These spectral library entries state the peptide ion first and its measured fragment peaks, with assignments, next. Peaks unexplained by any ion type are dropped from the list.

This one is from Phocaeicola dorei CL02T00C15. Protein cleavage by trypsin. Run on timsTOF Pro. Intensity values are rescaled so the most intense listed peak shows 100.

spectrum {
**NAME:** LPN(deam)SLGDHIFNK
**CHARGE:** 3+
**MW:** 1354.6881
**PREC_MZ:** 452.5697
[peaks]
    310.116; I=17 "GDH internal"
    408.224; I=58 "y3"
    414.875; I=60 "y11³⁺"
    415.211; I=84 "y11³⁺ iso1"
    472.255; I=55 "y8²⁺"
    515.771; I=51 "y9²⁺"
    521.305; I=20 "y4"
    564.277; I=13 "y10-H2O²⁺"
    564.772; I=13 "y10-NH3²⁺"
    573.283; I=93 "y10²⁺"
    585.247; I=35 "PN(deam)SLGD internal"
    612.804; I=11 "y11-H2O²⁺"
    613.303; I=21 "y11-NH3²⁺"
    621.809; I=100 "y11²⁺"
    658.370; I=11 "y5"
    830.412; I=29 "y7"
    835.389; I=18 "b8"
}
How sure: 99%

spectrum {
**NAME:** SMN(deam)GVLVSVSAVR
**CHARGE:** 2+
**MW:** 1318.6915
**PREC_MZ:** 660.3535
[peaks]
    272.122; I=3 "N(deam)GV internal"
    357.215; I=5 "VSAV internal"
    373.116; I=10 "b4-H2O"
    385.207; I=14 "N(deam)GVL internal"
    391.129; I=7 "b4"
    432.256; I=18 "y4"
    462.201; I=13 "a5"
    472.186; I=15 "b5-H2O"
    490.197; I=21 "b5"
    531.327; I=12 "y5"
    551.322; I=5 "y11²⁺"
    575.283; I=5 "a6"
    585.266; I=11 "b6-H2O"
    600.348; I=3 "y6-H2O"
    603.282; I=10 "b6"
    616.838; I=6 "y12²⁺"
    618.358; I=100 "y6"
    651.345; I=9 "p-H2O²⁺"
    684.345; I=8 "b7-H2O"
    702.352; I=6 "b7"
    717.424; I=82 "y7"
    830.507; I=92 "y8"
    929.581; I=20 "y9"
    986.594; I=9 "y10"
    1101.630; I=36 "y11"
}
How sure: 99%